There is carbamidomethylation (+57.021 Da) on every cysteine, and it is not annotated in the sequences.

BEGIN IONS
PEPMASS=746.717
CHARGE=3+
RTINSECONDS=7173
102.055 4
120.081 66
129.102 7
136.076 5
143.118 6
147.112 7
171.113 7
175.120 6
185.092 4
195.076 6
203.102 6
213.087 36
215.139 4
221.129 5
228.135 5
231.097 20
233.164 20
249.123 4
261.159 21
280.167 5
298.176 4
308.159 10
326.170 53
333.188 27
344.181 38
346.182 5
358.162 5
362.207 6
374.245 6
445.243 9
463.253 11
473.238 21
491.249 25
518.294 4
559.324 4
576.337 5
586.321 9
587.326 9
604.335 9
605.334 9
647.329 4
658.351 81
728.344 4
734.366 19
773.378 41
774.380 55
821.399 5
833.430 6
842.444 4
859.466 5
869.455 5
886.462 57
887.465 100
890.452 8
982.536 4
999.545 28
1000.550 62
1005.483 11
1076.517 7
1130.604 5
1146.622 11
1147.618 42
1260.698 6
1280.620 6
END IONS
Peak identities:
- 147.112: y1 +K
- 374.245: y3 +VQ
- 518.294: y5 +GS
- 647.329: y6 +E
- 734.366: y7 +S
- 833.430: y8 +V
- 890.452: y9 +G
- 1005.483: y10 +D
- 1076.517: y11 +A
- 1280.620: y13 +GF
- 249.123: b2 +TF
- 362.207: b3 +L
- 859.466: b9
- 129.102: y1-H2O
- 842.444: b9-NH3
- 221.129: a2
- 102.055: immonium E
- 120.081: immonium F
Call: TFLNLGAAAVGFADGVSEGSVQK, probability 0.99
Modified residues: none
Chemical formula: C99H156N26O33
Backbone bonds with an ion: 13 of 22
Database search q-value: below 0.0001
Likely interfering peptide: ETLFIIDPIDGTR, charge 2, m/z 745.40; its peaks: y1 175.120, b2 231.097, y3 333.188, b3 344.181, b4 491.249, b5 604.335, y6 658.351, y7 773.378, y8 886.462, y9 999.545

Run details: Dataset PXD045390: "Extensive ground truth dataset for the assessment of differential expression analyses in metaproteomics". Enzyme: trypsin. Spectra from Orbitrap Exploris 480, fragmentation method HCD.